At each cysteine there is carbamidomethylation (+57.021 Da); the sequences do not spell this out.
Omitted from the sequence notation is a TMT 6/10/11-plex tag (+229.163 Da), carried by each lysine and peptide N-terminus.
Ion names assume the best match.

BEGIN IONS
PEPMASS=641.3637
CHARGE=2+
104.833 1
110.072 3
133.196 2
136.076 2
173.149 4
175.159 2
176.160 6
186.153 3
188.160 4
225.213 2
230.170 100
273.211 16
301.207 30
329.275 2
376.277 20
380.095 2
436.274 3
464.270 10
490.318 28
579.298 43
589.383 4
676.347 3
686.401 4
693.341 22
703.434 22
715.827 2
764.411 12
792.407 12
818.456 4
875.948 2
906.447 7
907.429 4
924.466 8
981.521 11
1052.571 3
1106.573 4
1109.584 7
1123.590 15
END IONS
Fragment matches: 376.277 [y1], 490.318 [y2], 589.383 [y3], 703.434 [y4], 818.456 [y5], 981.521 [y6], 301.207 [b1], 464.270 [b2], 579.298 [b3], 693.341 [b4], 792.407 [b5], 906.447 [b6], 686.401 [y4-NH3], 273.211 [a1], 436.274 [a2], 764.411 [a5], 136.076 [Y immonium], 230.170 [intact tag]
Suggested sequence: AYDNVNK
Reliability: firm
Matched intensity: 82%
Protein match: Mitogen-activated protein kinase 1 (MAPK1, P28482)
Protein positions: 42-48
Precursor neutral mass: 1280.713 Da
Cleavage: one end was not made by the enzyme

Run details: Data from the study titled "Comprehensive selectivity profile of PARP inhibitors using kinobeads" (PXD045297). The origin of the sample is Homo sapiens. Recorded for this sample: material: lysate mix of HEK293, K-562, HepG2 cells and placenta; method: kinobeads pull-down, TMT labelled. The protease used was trypsin.